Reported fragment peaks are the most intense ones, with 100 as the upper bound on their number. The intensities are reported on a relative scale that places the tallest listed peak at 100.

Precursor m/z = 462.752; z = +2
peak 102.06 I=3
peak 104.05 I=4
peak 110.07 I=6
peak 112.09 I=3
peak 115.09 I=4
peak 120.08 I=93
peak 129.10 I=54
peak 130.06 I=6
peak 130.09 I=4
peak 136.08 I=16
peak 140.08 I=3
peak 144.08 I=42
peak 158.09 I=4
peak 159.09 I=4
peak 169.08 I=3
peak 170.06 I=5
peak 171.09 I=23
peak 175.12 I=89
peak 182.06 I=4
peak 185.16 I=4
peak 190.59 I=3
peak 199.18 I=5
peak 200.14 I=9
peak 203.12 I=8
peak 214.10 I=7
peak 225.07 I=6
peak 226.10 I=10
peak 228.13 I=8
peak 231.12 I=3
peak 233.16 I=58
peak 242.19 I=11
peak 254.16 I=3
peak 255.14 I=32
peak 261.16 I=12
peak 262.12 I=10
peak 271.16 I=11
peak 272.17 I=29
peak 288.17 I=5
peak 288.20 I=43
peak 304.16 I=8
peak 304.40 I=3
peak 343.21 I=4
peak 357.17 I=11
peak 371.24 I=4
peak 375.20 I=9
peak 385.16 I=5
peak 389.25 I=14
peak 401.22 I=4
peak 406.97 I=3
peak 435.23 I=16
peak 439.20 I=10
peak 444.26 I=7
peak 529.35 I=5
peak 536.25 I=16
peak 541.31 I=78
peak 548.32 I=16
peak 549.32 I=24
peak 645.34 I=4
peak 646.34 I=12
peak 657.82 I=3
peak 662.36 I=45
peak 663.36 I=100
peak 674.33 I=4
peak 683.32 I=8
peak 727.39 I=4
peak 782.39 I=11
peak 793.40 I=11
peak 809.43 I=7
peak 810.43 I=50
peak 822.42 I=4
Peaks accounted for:
y(1) 175.12
y(2) 288.20
y(3) 439.20
y(4) 536.25
y(5) 683.32
b(2) 242.19
b(3) 389.25
y(1)-NH3 158.09
b(3)-H2O 371.24
imm R-NH3 112.09
imm F 120.08
Hits:
  LKFPC[Trioxidation]LR	90%
Calculated monoisotopic mass: 923.4899 Da
Explained intensity: 26%
Bond coverage: 5 of 6
Taxon: Mus musculus

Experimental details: organism=Mus musculus. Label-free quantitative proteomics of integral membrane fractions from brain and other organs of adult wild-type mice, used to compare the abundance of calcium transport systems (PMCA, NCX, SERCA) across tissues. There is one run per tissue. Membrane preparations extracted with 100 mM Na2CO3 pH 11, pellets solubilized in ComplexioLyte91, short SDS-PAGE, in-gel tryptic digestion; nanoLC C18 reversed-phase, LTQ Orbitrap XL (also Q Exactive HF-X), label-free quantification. Sample conditions: genotype: wild type; material: forebrain; extract: integral membrane fraction (carbonate-extracted); time: adult. Enzyme: trypsin.